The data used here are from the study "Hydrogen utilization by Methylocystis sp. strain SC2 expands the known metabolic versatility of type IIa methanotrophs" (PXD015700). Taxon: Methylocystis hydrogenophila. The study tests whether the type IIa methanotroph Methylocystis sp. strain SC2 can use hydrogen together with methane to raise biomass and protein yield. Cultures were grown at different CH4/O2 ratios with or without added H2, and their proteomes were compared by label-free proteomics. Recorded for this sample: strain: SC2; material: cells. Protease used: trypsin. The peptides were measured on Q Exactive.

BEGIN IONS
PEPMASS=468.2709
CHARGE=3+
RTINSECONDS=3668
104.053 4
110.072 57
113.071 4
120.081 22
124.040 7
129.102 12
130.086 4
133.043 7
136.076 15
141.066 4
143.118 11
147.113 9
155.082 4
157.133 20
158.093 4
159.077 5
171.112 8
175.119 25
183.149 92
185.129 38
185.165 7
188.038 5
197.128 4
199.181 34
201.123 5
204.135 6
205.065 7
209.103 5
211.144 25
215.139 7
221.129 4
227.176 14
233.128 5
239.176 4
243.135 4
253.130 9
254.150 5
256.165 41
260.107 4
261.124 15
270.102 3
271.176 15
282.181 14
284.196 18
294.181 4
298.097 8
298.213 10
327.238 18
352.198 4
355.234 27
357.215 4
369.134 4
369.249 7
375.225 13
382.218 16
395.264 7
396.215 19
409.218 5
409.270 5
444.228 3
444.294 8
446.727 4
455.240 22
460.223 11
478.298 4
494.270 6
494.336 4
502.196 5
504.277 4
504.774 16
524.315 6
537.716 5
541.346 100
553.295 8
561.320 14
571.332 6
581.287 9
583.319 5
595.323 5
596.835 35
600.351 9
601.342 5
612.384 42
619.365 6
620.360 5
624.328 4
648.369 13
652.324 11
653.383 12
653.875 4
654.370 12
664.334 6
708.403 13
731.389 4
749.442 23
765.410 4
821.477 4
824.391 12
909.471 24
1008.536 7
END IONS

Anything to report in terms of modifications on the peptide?
Yes; carbamidomethylation on C6.

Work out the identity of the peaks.
110.072	H immonium
133.043	C(cam) immonium
155.082	int PG
157.133	int IA-CO
158.093	y1-NH3
175.119	y1
183.149	a2
185.129	int IA
209.103	int HA
211.144	b2
254.150	int PGV
260.107	int VC[Carbamidomethyl]
270.102	int C[Carbamidomethyl]H-CO
271.176	y5 2+
282.181	b3
284.196	int ALV
298.097	int C[Carbamidomethyl]H
298.213	int IAL
369.134	int C[Carbamidomethyl]HA
375.225	y7 2+
395.264	b4
396.215	b7 2+
444.228	int ALVC[Carbamidomethyl]
444.294	y4
446.727	y8-NH3 2+
455.240	y8 2+
494.336	b5
504.774	y9 2+
524.315	y5-NH3
541.346	y5
561.320	y10 2+
596.835	y11 2+
612.384	y6
653.383	y12 2+
654.370	b6
749.442	y7
909.471	y8
1008.536	y9

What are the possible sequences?
PIALVC[Carbamidomethyl]HAPGVLR (firm, 99%)

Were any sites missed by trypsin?
No.

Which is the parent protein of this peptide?
Type 1 glutamine amidotransferase domain-containing protein (F7D13_12620, A0ABX6EJ44, Methylocystis rosea), residues 128 to 140.

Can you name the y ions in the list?
y1, y4, y5, y6, y7, y8, y9, y10, y11 and y12.